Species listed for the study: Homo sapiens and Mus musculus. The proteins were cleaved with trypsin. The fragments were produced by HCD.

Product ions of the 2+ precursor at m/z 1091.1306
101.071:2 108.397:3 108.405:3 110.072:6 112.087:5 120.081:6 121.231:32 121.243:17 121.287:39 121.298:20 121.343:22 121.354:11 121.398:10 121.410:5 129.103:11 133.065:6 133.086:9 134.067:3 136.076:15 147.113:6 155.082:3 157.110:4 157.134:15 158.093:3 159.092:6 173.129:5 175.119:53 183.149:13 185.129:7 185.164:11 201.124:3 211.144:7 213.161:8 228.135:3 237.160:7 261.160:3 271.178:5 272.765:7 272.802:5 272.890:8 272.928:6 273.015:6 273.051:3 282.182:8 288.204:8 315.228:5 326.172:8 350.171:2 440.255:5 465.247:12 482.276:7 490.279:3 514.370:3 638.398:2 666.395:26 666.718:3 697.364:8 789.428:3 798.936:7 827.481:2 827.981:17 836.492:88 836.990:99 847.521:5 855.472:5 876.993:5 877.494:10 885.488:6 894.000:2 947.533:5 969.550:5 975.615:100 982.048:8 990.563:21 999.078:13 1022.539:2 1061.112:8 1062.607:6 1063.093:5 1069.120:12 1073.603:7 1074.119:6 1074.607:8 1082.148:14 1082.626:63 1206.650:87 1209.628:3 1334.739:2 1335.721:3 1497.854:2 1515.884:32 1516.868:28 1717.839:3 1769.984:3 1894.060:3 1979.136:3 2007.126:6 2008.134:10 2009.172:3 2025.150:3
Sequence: ALPIDRPNTLDKWFLILR - 98%
Chemical formula: C103H165N27O25 | Error: -0.2 ppm | Share of listed intensity explained: 63% | Bond coverage: 11 of 17 | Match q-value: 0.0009 | Neutral mass: 2180.247 Da | Order taken from the database: A1-L2, P7-N8, T9-D11, W13-F14
Matched peaks: 112.087: R-NH3 immonium | 120.081: F immonium | 157.110: y1-H2O | 157.134: a2 | 158.093: y1-NH3 | 159.092: W immonium | 175.119: y1 | 183.149: internal-LP-CO | 185.129: b2 | 211.144: internal-LP | 261.160: internal-FL | 271.178: y2-NH3 | 282.182: b3 | 288.204: y2 | 326.172: internal-PID | 482.276: internal-PIDR | 514.370: y4 | 638.398: a6 | 666.395: b6 | 827.481: y13-H2O^2 | 827.981: y13-NH3^2 | 836.492: y13^2 | 836.990: y13^2+i | 847.521: y6 | 877.494: b8 | 885.488: y14-NH3^2 | 894.000: y14^2 | 947.533: b16^2 | 975.615: y7 | 990.563: y16-NH3^2 | 999.078: y16^2 | 1073.603: b10-H2O | 1074.607: b10-NH3 | 1082.626: precursor-NH3^2 | 1206.650: b11 | 1334.739: b12 | 1497.854: y12-H2O | 1515.884: y12 | 1769.984: y14-NH3 | 1894.060: b16 | 1979.136: y16-H2O | 2007.126: b17 | 2008.134: b17+i